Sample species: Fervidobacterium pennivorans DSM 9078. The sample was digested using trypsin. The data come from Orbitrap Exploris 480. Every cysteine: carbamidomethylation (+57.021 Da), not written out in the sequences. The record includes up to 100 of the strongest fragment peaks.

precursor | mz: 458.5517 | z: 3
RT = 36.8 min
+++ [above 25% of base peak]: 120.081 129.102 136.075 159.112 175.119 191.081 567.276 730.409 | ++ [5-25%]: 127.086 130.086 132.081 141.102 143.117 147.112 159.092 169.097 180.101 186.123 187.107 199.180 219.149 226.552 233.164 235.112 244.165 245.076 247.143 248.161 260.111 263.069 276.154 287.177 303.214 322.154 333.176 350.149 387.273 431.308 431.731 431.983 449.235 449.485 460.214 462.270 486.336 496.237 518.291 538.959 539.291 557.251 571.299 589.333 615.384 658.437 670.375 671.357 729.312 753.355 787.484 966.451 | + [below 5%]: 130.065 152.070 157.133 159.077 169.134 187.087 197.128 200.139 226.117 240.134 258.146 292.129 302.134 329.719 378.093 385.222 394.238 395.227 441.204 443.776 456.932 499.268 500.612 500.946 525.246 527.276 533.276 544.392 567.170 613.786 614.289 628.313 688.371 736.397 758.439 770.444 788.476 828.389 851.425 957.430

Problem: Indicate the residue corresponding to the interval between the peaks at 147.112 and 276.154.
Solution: The spacing comes out at 129.042. That corresponds to glutamate (E), residue mass 129.043.

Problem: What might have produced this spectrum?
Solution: FLM[+15.9949]DDFANKEK
Est. probability: 99%
Other possibilities: nothing close

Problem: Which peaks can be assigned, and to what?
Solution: 147.112 -> y1 +K, 276.154 -> y2 +E, 518.291 -> y4 +NK, 589.333 -> y5 +A, 736.397 -> y6 +F, 851.425 -> y7 +D, 966.451 -> y8 +D, 557.251 -> y9^2 +M[+15.9949], 613.786 -> y10^2 +L, 129.102 -> y1-18, 130.086 -> y1-17, 258.146 -> y2-18, 525.246 -> y9-64^2, 233.164 -> a2, 120.081 -> imm. F, 614.289 -> y10^2+i
Further peaks fit a co-eluting peptide: YWAYGEK, charge 2, m/z 458.71; its peaks: 333.176 -> y3, 350.149 -> b2, 496.237 -> y4, 567.276 -> y5, 753.355 -> y6